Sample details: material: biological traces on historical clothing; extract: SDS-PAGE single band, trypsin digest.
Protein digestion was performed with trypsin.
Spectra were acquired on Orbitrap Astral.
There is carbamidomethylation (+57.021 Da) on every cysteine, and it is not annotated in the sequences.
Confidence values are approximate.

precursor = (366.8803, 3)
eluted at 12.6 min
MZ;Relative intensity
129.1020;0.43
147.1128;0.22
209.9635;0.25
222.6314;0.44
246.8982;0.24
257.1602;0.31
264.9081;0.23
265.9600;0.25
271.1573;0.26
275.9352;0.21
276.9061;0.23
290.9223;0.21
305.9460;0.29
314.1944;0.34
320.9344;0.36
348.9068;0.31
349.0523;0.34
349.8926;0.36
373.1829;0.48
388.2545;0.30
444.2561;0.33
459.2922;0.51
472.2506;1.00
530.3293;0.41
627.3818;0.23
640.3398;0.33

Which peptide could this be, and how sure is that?
SREVPAAIQK (very strong)

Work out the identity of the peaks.
129.10  y1-H2O
147.11  y1
257.16  y2-H2O
314.19  y6^2
373.18  b3
388.25  y3
444.26  a4
459.29  y4
472.25  b4
530.33  y5
627.38  y6
640.34  b6

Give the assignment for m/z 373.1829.
That peak, m/z 373.1829, is b3: the first 3 residues (SRE), charge 1+.

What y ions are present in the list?
y1, y3, y4, y5 and y6.